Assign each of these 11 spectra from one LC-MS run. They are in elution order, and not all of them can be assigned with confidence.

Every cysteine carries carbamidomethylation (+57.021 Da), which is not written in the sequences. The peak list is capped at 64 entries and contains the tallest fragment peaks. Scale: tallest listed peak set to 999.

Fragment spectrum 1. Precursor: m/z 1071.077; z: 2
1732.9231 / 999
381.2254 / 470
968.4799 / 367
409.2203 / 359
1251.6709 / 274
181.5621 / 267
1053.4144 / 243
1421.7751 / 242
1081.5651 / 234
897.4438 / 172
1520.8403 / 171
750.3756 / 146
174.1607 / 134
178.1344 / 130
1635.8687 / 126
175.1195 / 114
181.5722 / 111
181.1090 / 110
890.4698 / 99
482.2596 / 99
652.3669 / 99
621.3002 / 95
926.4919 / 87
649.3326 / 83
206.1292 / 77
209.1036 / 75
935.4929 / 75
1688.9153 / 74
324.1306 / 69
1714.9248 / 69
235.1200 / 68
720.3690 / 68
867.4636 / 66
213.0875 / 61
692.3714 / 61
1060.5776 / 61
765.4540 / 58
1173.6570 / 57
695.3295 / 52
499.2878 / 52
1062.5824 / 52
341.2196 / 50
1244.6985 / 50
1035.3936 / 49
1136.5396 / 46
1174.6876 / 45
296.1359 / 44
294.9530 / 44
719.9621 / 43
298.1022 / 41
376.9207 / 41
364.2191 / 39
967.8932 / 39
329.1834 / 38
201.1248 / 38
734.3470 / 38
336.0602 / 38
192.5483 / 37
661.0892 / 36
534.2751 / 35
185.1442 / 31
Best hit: LSAHPDVK[Acetyl]K[Acetyl]IAFTGSTATGR, very likely, 90%
Mods: acetylation on K8 and acetylation on K9; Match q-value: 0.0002; Species: Saccharomyces cerevisiae
Labelled peaks:
- 1732.9231: y16
- 381.2254: a4
- 968.4799: y10
- 409.2203: b4
- 1251.6709: y12
- 1421.7751: y13
- 1081.5651: y11
- 897.4438: y9
- 1520.8403: y14
- 750.3756: y8
- 1635.8687: y15
- 175.1195: y1
- 181.1090: internal AH-CO
- 890.4698: b8
- 482.2596: internal PDVK[Acetyl]
- 652.3669: internal PDVK[Acetyl]K[Acetyl]
- 621.3002: b6
- 926.4919: y17-H2O++
- 649.3326: y7
- 209.1036: internal AH
- 935.4929: y17++
- 1714.9248: y16-H2O
- 235.1200: internal HP
- 720.3690: b7
- 213.0875: internal PD
- 692.3714: a7
- 1060.5776: b9
- 765.4540: internal PDVK[Acetyl]K[Acetyl]I
- 1173.6570: b10
- 341.2196: internal K[Acetyl]K[Acetyl]
- 1244.6985: b11
- 296.1359: internal SAH
- 201.1248: b2

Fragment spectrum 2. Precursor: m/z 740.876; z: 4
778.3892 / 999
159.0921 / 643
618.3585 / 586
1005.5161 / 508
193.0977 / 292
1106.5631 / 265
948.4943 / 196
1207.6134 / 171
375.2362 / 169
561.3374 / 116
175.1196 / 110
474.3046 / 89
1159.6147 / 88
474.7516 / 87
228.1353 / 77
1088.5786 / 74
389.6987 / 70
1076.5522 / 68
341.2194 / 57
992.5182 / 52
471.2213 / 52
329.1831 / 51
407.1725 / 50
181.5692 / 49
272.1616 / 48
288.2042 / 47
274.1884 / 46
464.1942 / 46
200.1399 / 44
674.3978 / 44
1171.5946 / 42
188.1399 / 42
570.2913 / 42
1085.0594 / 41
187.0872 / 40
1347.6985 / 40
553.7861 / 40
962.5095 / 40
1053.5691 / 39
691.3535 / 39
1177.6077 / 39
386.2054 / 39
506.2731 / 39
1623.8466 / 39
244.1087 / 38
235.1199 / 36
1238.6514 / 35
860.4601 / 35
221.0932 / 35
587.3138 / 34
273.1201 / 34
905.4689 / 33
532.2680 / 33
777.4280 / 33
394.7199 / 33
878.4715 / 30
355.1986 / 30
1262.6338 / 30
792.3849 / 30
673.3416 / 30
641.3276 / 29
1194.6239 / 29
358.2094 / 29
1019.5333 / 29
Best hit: GYWGTNLGQPHSLATK[Acetyl]TTGK[Acetyl]CGSVTVR, very likely, 90%
Mods: acetylation on K16 and acetylation on K20; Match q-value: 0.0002; Species: Saccharomyces cerevisiae
Labelled peaks:
- 778.3892: y7
- 159.0921: imm W
- 618.3585: y6
- 1005.5161: y9
- 193.0977: a2
- 1106.5631: y10
- 948.4943: y8
- 1207.6134: y11
- 375.2362: y3
- 561.3374: y5
- 175.1196: y1
- 474.3046: y4
- 474.7516: y8++
- 228.1353: internal NL
- 389.6987: y7++
- 1076.5522: y20-NH3++
- 992.5182: y18++
- 329.1831: internal TNL
- 407.1725: b3
- 272.1616: internal TK[Acetyl]
- 274.1884: y2
- 464.1942: b4
- 200.1399: internal NL-CO
- 1085.0594: y20++
- 553.7861: y10++
- 386.2054: internal GTNL
- 506.2731: internal PHSLA
- 244.1087: internal WG
- 235.1199: internal PH
- 221.0932: b2
- 273.1201: internal GTN
- 792.3849: b15++
- 358.2094: y3-NH3

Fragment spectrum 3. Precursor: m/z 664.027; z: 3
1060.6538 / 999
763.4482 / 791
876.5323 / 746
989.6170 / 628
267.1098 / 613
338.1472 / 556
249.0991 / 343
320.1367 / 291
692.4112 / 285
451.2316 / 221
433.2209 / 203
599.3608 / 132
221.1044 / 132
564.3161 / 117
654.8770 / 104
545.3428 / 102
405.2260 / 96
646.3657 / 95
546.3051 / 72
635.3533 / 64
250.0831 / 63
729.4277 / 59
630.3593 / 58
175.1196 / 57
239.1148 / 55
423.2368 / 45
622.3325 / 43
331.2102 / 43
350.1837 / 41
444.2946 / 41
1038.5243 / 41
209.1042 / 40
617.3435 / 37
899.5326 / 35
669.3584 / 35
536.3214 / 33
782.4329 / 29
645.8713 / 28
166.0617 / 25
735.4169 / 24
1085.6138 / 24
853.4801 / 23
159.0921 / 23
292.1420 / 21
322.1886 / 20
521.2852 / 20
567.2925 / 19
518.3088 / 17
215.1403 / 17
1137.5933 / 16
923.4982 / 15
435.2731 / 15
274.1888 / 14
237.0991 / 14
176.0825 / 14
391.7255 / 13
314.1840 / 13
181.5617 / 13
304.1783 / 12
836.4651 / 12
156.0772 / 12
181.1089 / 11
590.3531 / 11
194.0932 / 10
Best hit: K[Acetyl]AAGK[Acetyl]ELAVDSTLTFAQR, long shot, 35%; alternatively [Acetyl]-K[Acetyl]AAGKELAVDSTLTFAQR, long shot, 5%
The fragments leave the site open.
Labelled peaks (first sequence):
- 175.1196: y1
- 622.3325: y5
- 1038.5243: y9
- 669.3584: b6
- 735.4169: y6
- 853.4801: b8
- 521.2852: y4
- 1137.5933: y10
- 923.4982: y8
- 391.7255: b7++
- 836.4651: y7

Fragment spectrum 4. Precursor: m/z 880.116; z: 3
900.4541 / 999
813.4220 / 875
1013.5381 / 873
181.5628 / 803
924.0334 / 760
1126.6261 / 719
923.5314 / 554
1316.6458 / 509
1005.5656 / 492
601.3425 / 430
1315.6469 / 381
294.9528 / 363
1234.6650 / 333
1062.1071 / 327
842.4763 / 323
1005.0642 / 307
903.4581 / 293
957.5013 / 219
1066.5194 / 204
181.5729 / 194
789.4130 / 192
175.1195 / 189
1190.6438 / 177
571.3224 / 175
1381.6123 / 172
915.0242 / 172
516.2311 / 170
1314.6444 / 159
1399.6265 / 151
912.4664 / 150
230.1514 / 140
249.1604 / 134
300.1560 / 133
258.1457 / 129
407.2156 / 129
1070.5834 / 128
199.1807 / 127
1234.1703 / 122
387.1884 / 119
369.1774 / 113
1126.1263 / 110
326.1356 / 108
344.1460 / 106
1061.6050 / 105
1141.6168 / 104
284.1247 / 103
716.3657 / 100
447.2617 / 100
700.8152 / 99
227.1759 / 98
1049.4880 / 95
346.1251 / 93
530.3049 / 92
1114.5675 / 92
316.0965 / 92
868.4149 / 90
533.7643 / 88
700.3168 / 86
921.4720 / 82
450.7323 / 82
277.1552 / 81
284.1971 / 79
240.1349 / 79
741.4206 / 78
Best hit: YIK[Acetyl]ENVNYMDSIIISPDAGGAK[Acetyl]R, likely, 70%
Labelled peaks:
- 900.4541: y9
- 813.4220: y8
- 1013.5381: y10
- 1126.6261: y11
- 601.3425: y6
- 903.4581: b7
- 1066.5194: b8
- 789.4130: b6
- 175.1195: y1
- 1381.6123: b11-H2O
- 1399.6265: b11
- 249.1604: a2
- 300.1560: internal K[Acetyl]E
- 407.2156: y8++
- 199.1807: internal II-CO
- 284.1247: internal PDA
- 716.3657: y7
- 447.2617: b3
- 700.8152: b11++ 13C
- 227.1759: internal II
- 1049.4880: b8-NH3
- 530.3049: y5
- 533.7643: b8++
- 700.3168: b11++
- 450.7323: y9++
- 277.1552: b2
- 284.1971: internal IK[Acetyl]

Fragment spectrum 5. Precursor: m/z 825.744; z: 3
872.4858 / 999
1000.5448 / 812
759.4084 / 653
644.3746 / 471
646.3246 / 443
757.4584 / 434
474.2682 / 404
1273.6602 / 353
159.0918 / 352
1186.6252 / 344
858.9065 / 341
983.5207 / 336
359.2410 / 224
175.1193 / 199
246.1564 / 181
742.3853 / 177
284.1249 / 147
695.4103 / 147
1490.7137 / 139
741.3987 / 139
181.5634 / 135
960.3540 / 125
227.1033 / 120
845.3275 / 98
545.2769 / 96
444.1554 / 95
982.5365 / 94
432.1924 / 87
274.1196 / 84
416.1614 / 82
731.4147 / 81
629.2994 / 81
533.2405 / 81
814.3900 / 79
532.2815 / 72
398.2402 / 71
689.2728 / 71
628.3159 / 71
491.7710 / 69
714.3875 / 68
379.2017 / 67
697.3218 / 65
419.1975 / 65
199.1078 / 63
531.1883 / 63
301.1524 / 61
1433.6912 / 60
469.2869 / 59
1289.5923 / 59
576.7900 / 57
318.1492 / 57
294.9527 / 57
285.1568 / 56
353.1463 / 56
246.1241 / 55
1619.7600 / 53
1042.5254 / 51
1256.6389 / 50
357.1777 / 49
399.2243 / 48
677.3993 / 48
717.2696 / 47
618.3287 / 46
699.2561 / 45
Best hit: ITM[Oxidation]K[Acetyl]NLPEGCSWQDLK[Acetyl]DLAR, very likely, 90%
Mods: oxidation on M3, acetylation on K4 and acetylation on K16; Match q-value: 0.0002; Species: Saccharomyces cerevisiae
Labelled peaks:
- 872.4858: y7
- 1000.5448: y8
- 759.4084: b6
- 644.3746: y5
- 646.3246: b5
- 757.4584: y6
- 474.2682: y4
- 1273.6602: y10
- 159.0918: imm W
- 1186.6252: y9
- 858.9065: y14++
- 983.5207: y8-NH3
- 359.2410: y3
- 175.1193: y1
- 246.1564: y2
- 742.3853: b6-NH3
- 284.1249: internal PEG
- 695.4103: b6-CH4SO
- 1490.7137: y12
- 741.3987: b6-H2O
- 227.1033: internal PE
- 545.2769: internal M[Oxidation]K[Acetyl]NL
- 444.1554: internal PEGC
- 982.5365: y8-H2O
- 432.1924: internal M[Oxidation]K[Acetyl]N
- 274.1196: internal SW
- 731.4147: a6
- 629.2994: b5-NH3
- 533.2405: internal TM[Oxidation]K[Acetyl]N
- 532.2815: b4
- 398.2402: internal K[Acetyl]NL
- 628.3159: b5-H2O
- 491.7710: y8-H2O++
- 419.1975: internal TM[Oxidation]K[Acetyl]
- 199.1078: internal PE-CO
- 531.1883: internal PEGCS
- 1433.6912: y11
- 1289.5923: b11
- 318.1492: internal M[Oxidation]K[Acetyl]
- 285.1568: internal K[Acetyl]N
- 246.1241: internal SW-CO
- 1619.7600: y13
- 1042.5254: b9
- 1256.6389: y10-NH3
- 357.1777: internal QDL
- 399.2243: internal DLK[Acetyl]
- 717.2696: internal PEGCSW
- 618.3287: a5

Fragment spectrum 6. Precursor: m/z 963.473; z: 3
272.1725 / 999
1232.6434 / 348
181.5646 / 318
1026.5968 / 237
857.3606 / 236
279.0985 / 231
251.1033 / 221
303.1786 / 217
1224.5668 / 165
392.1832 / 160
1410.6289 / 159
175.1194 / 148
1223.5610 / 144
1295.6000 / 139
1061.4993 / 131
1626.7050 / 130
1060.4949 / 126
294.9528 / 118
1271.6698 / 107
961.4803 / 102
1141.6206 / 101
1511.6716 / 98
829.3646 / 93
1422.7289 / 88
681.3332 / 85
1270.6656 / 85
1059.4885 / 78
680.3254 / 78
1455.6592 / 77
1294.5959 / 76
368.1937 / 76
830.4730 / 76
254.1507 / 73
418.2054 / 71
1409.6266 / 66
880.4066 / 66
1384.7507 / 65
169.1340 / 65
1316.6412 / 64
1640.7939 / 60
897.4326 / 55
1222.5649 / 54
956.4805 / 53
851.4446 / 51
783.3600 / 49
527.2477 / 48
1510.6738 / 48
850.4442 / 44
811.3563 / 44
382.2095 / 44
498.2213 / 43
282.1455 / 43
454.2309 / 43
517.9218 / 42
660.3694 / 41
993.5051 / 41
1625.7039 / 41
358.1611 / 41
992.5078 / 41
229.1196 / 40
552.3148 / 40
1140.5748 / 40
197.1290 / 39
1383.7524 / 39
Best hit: DYIMSPVGNPEGPEK[Acetyl]PNK[Acetyl]K[Acetyl]FFDPR, long shot, 35%
Labelled peaks:
- 272.1725: y2
- 1232.6434: y9
- 279.0985: b2
- 251.1033: a2
- 392.1832: b3
- 175.1194: y1
- 681.3332: y5
- 680.3254: internal PEGPEK[Acetyl]
- 368.1937: internal PVGN
- 254.1507: internal PVG
- 1384.7507: y10-H2O
- 956.4805: y15++
- 851.4446: y6
- 382.2095: internal K[Acetyl]PN
- 454.2309: internal GPEK[Acetyl]
- 552.3148: internal K[Acetyl]PNK[Acetyl]

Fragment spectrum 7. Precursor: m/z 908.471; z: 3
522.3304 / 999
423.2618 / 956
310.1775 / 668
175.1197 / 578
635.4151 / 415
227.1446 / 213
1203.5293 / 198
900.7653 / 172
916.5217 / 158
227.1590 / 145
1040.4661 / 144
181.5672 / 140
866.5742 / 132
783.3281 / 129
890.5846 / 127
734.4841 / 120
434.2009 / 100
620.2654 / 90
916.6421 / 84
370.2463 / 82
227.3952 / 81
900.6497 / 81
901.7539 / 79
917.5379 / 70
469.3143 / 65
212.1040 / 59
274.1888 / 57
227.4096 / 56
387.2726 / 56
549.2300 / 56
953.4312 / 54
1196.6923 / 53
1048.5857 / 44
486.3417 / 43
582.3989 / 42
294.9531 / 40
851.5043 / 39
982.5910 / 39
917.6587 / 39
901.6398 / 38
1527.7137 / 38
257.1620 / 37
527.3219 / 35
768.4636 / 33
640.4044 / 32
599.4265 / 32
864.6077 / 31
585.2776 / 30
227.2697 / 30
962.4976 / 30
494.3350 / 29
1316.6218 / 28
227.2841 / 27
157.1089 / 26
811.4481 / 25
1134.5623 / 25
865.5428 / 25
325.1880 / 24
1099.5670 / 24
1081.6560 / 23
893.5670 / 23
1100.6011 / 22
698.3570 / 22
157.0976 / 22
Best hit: LSGVK[Acetyl]LQTIVDPNIYSK[Acetyl]YADGSDR, toss-up, 60%; alternatively [Acetyl]-LSGVKLQTIVDPNIYSK[Acetyl]YADGSDR, long shot, 10%
The fragments leave the site open.
Labelled peaks (first sequence):
- 175.1197: y1
- 1203.5293: y10
- 1040.4661: y9
- 783.3281: y7
- 434.2009: y4
- 620.2654: y6
- 549.2300: y5
- 953.4312: y8
- 1196.6923: b11
- 851.5043: b8-H2O
- 982.5910: b9
- 1527.7137: y13
- 527.3219: b5
- 768.4636: b7
- 640.4044: b6
- 1316.6218: y11
- 157.1089: y1-H2O
- 325.1880: internal PNI
- 1081.6560: b10

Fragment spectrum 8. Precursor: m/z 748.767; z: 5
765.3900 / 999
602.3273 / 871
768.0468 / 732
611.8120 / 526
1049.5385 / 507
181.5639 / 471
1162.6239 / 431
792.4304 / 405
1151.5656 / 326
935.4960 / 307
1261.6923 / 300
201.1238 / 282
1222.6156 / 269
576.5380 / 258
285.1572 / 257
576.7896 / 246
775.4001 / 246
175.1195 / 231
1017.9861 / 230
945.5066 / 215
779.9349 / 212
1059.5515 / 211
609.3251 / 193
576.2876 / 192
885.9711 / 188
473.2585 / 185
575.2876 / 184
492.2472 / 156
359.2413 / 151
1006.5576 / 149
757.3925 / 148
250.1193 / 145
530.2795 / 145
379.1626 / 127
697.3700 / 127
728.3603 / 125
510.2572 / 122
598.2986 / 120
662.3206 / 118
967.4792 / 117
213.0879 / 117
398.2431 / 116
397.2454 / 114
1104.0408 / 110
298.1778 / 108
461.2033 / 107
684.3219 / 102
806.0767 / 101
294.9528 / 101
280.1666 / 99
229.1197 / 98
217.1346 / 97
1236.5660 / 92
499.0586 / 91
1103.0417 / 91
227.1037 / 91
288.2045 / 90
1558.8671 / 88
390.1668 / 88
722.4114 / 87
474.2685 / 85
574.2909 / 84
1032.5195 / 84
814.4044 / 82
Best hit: DLSEASVYPEYALPK[Acetyl]TYNK[Acetyl]LHYCVSCAIHAR, toss-up, 40%
Labelled peaks:
- 768.0468: y18+++
- 1151.5656: y18++
- 201.1238: a2
- 175.1195: y1
- 1017.9861: y16++
- 967.4792: y15++
- 684.3219: b7-H2O
- 229.1197: b2
- 1236.5660: y10
- 1103.0417: y17++
- 814.4044: y7

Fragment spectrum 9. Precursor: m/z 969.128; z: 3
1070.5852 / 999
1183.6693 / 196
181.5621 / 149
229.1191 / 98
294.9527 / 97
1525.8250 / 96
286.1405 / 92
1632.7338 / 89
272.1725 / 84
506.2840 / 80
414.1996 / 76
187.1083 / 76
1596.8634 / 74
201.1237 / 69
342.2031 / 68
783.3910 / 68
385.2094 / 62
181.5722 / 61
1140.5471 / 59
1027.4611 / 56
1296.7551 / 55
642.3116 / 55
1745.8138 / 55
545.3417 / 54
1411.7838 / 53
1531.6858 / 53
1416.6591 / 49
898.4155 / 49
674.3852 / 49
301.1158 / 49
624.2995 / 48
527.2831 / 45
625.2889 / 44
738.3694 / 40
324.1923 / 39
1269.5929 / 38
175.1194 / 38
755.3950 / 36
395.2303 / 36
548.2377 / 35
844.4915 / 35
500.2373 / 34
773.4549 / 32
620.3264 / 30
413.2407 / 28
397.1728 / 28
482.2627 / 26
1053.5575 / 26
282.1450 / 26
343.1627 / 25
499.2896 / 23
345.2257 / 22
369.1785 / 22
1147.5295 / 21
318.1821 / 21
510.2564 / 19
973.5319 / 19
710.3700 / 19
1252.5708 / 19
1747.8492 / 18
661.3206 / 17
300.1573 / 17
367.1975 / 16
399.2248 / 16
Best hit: DVK[Acetyl]DIDDFK[Acetyl]LTDFEIEDYNPHPR, very likely, 90%
Mods: acetylation on K3 and acetylation on K9; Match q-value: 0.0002; Species: Saccharomyces cerevisiae
Labelled peaks:
- 1632.7338: y13
- 272.1725: y2
- 506.2840: y4
- 187.1083: a2
- 783.3910: y6
- 385.2094: b3
- 1140.5471: y9
- 1027.4611: y8
- 1745.8138: y14
- 1531.6858: y12
- 1416.6591: y11
- 898.4155: y7
- 1269.5929: y10
- 175.1194: y1
- 548.2377: internal DDFK[Acetyl]
- 500.2373: b4
- 620.3264: y5
- 1252.5708: y10-NH3
- 367.1975: b3-H2O
- 399.2248: internal K[Acetyl]DI

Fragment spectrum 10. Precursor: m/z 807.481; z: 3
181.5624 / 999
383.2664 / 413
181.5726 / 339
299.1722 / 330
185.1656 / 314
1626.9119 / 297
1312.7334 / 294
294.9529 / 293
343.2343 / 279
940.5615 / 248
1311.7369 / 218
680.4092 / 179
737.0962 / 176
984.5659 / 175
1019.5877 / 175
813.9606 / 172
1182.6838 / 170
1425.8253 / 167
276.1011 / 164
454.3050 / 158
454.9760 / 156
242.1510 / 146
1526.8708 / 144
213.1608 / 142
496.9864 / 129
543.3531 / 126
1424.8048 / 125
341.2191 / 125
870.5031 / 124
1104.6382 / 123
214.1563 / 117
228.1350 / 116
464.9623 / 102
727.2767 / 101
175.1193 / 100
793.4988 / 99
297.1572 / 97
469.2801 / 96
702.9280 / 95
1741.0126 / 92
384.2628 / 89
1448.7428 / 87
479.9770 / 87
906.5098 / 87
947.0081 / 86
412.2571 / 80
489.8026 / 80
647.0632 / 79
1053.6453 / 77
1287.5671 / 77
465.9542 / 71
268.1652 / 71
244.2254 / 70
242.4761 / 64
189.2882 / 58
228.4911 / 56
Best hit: LVK[Acetyl]AGK[Acetyl]ITTIEEIFLHSLPVK, very likely, 90%
Mods: acetylation on K3 and acetylation on K6; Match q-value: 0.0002; Species: Saccharomyces cerevisiae
Labelled peaks:
- 383.2664: b3
- 299.1722: internal K[Acetyl]AG
- 185.1656: a2
- 1626.9119: y14
- 1312.7334: y11 13C
- 343.2343: y3
- 940.5615: y8
- 1311.7369: y11
- 680.4092: y6
- 1019.5877: y18++
- 813.9606: y14++
- 1182.6838: y10
- 454.3050: b4
- 242.1510: internal K[Acetyl]A
- 213.1608: b2
- 543.3531: y5
- 1424.8048: y12
- 341.2191: b6++
- 870.5031: y15++
- 1104.6382: y19++
- 214.1563: internal K[Acetyl]A-CO
- 228.1350: internal GK[Acetyl]
- 793.4988: y7
- 469.2801: internal K[Acetyl]AGK[Acetyl]
- 1741.0126: b15
- 412.2571: internal AGK[Acetyl]I
- 489.8026: b9-H2O++
- 1053.6453: y9

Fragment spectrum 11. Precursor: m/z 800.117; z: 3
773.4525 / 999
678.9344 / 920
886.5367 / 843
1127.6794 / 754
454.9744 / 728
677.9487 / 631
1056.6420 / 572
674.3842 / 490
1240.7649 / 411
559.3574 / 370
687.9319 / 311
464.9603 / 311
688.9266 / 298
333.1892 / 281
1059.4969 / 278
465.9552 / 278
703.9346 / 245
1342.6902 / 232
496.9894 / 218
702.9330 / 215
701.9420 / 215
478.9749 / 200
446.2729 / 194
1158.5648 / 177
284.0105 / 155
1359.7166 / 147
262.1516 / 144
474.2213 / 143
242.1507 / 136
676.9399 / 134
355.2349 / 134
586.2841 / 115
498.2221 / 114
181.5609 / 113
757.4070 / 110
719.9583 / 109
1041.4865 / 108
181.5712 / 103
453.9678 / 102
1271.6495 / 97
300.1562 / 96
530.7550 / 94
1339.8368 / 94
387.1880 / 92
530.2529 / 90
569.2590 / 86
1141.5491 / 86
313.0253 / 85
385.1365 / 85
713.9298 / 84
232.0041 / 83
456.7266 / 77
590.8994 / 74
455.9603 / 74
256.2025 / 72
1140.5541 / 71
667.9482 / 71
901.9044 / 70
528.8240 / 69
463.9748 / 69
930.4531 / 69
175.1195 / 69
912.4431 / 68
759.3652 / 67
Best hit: QASDLASSK[Acetyl]EVLAK[Acetyl]IVDLLASR, very likely, 90%
Mods: acetylation on K9 and acetylation on K14; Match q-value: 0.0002; Species: Saccharomyces cerevisiae
Labelled peaks:
- 773.4525: y7
- 886.5367: y8
- 1127.6794: y10
- 1056.6420: y9
- 674.3842: y6
- 1240.7649: y11
- 559.3574: y5
- 333.1892: y3
- 1059.4969: b10
- 1342.6902: b13
- 446.2729: y4
- 1158.5648: b11
- 262.1516: y2
- 474.2213: internal SSK[Acetyl]E
- 242.1507: internal AK[Acetyl]
- 355.2349: internal LAK[Acetyl]
- 586.2841: b6
- 498.2221: b5-NH3
- 1041.4865: b10-H2O
- 1271.6495: b12
- 300.1562: internal K[Acetyl]E
- 530.7550: b10++ 13C
- 1339.8368: y12
- 387.1880: internal SK[Acetyl]E
- 530.2529: b10++
- 569.2590: b6-NH3
- 1141.5491: b11-NH3
- 385.1365: b4-NH3
- 456.7266: b9-H2O++
- 1140.5541: b11-H2O
- 528.8240: y9++
- 930.4531: b9
- 175.1195: y1
- 912.4431: b9-H2O

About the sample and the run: The sample material stems from Saccharomyces cerevisiae. Sample conditions: material: cells; medium: medium lacking leucine and uracil. The proteins were cleaved with trypsin. Instrument: Orbitrap Eclipse, HCD.